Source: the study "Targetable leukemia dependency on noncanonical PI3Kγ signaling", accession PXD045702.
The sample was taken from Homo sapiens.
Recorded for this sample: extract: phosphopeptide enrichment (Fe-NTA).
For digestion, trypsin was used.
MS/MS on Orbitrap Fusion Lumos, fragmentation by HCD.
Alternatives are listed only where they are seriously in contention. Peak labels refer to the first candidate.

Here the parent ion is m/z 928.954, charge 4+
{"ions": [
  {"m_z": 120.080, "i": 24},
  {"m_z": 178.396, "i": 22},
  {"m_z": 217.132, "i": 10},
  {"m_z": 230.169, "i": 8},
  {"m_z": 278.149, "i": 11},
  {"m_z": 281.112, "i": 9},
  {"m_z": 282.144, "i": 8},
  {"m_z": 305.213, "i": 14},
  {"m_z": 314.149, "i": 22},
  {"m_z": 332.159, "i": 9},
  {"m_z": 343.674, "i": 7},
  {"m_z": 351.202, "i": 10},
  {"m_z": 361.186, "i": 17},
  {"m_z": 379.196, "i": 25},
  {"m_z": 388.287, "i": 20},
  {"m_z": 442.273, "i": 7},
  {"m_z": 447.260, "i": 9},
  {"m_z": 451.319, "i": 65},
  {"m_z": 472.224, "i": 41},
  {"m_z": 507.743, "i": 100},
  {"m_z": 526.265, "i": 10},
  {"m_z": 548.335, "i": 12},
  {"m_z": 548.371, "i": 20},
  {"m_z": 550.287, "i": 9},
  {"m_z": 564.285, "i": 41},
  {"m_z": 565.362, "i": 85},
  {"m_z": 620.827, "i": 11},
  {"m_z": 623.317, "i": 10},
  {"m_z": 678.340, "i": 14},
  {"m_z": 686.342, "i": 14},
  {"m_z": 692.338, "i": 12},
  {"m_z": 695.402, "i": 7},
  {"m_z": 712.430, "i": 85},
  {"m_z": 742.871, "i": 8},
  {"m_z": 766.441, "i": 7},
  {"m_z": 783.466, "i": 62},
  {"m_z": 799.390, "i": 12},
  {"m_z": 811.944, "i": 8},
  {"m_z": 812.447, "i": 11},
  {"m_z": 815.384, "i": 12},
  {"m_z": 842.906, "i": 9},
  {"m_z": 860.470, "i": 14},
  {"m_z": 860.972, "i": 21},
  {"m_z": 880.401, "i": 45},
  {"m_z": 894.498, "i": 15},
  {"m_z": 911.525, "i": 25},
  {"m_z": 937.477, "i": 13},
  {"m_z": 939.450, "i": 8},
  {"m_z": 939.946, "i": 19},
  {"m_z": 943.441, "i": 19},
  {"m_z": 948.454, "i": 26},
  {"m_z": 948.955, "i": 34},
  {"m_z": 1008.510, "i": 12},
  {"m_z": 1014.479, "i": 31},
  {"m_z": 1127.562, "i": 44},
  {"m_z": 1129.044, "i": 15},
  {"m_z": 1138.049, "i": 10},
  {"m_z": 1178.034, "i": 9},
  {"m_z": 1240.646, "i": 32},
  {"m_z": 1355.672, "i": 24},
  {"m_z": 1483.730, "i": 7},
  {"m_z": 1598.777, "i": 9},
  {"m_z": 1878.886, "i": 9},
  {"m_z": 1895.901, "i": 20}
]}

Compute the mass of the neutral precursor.
3711.787 Da, i.e. (m/z − 1.00728) × 4.

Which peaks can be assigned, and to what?
y1 +K(+304.21) 451.32
y2 +N 565.36
y3 +F 712.43
y4 +A 783.47
y5 +Q 911.53
y12++ 811.94
y13++ +P 860.47
b1 +(+304.21)-H 442.27
b3 +ED 686.34
b3++ 343.67
b4 +E 815.38
b5 +Q 943.44
b5++ 472.22
b6 +A 1014.48
b6++ 507.74
b7 +L 1127.56
b7++ 564.29
b8 +L 1240.65
b8++ 620.83
b9 +D 1355.67
b9++ 678.34
b10 +Q 1483.73
b11++ +N 799.39
b12++ +S 842.91
y2-NH3 548.34
y3-NH3 695.40
y4-NH3 766.44
y5-NH3 894.50
b14-H3PO4 1895.90
b14-H3PO4++ 948.45
b18-NH3++ 1178.03
int(PPS) 282.14
int(SPF-H2O) 314.15
int(SPF) 332.16
int(PPPS) 379.20
int(PPSPF) 526.27
int(PPPSPF) 623.32
imm(F) 120.08
tag ion 305.21
y12++ isotope 812.45
y13++ isotope 860.97
b14-H3PO4++ isotope 948.96

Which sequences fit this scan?
(+304.21)-HEDEQALLDQNSQT(+79.97)PPPSPFSVQAFNK(+304.21) (confidence 85%); else (+304.21)-HEDEQALLDQNS(+79.97)QTPPPSPFSVQAFNK(+304.21) (confidence 5%)
Same sequence; the site is what is uncertain.

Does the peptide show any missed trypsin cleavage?
None present.

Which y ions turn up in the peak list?
y1, y2, y3, y4, y5, y12 and y13.